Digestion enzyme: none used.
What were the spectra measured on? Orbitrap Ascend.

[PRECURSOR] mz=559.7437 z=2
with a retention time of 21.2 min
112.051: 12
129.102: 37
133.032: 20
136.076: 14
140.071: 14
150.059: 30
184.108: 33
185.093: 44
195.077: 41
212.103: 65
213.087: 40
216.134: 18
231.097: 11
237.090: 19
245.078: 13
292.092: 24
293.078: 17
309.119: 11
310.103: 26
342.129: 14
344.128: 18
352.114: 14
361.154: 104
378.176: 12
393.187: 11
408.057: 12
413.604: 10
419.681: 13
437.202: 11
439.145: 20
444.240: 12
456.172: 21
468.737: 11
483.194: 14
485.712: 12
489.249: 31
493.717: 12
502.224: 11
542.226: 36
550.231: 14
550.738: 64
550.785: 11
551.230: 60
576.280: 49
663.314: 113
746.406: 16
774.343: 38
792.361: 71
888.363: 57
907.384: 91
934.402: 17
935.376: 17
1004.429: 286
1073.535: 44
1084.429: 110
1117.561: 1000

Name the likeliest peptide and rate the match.
NPDESSKPNM
Reliability: 99%
Competing matches: nothing close

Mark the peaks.
y1 +M (150.059), y3 +PN (361.154), y4 +K (489.249), y5 +S (576.280), y6 +S (663.314), y7 +E (792.361), y8 +D (907.384), y9 +P (1004.429), b2 +NP (212.103), b4 +DE (456.172), y3-NH3 (344.128), y7-H2O (774.343), y9-H2O^2+ (493.717), b2-NH3 (195.077), b3-H2O (309.119), b3-NH3 (310.103), b4-NH3 (439.145), b8-NH3^2+ (419.681), a2 (184.108), precursor-H2O^2+ (550.738), precursor-NH3^2+ (551.230), PD-CO internal (185.093), PD internal (213.087), SK internal (216.134), DE internal (245.078), PDE internal (342.129)

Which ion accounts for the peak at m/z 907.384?
m/z 907.384, ion y8, the last 8 residues (DESSKPNM), charge 1+.

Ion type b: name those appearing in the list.
b2 and b4.

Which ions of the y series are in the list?
y1, y3, y4, y5, y6, y7, y8 and y9.